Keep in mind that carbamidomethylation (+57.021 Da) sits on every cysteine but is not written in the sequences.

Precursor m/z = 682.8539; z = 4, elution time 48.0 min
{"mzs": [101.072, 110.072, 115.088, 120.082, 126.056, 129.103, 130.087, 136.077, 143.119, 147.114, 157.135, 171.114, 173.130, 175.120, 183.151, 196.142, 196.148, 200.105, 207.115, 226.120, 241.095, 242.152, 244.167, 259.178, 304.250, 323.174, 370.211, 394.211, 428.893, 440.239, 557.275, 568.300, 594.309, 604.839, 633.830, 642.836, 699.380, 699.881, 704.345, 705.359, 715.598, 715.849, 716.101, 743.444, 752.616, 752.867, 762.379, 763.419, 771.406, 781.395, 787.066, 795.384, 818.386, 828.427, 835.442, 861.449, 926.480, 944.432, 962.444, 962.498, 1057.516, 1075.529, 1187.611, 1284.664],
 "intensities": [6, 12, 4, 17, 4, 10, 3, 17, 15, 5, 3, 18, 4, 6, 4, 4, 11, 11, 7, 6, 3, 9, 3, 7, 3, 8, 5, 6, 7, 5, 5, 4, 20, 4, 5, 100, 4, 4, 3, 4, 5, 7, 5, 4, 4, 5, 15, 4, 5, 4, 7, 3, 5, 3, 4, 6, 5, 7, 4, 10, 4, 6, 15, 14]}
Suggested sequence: GLAQPPQAYFNGSLPPQTVGHQAHGR - 0.99
Modifications: none
Calculated monoisotopic mass: 2727.3630 Da
Precursor mass error: +8.6 ppm
Intensity explained: 72%
Cleavages seen: 17 of 25
Taxon: Homo sapiens
Measured neutral mass: 2727.386 Da
Peak annotations: 175.12 (y1), 440.24 (y4), 568.30 (y5), 705.36 (y6), 762.38 (y7), 861.45 (y8), 962.50 (y9), 1187.61 (y11), 594.31 (y11++), 1284.66 (y12), 642.84 (y12++), 428.89 (y12+++), 699.38 (y13++), 771.41 (y15++), 828.43 (y16++), 787.07 (y22+++), 171.11 (b2), 242.15 (b3), 370.21 (b4), 763.42 (b8), 926.48 (b9), 633.83 (y12-H2O++), 143.12 (a2), 200.11 (int AQ), 226.12 (int QP), 323.17 (int QPP), 394.21 (int AQPP), 557.28 (int PPQAY), 704.35 (int PPQAYF), 101.07 (Imm-Q), 110.07 (Imm-H), 120.08 (Imm-F), 136.08 (Imm-Y), 699.88 (y13++ isotope)

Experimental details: This sample is of Homo sapiens origin. The digestion used trypsin. Fragmented using HCD.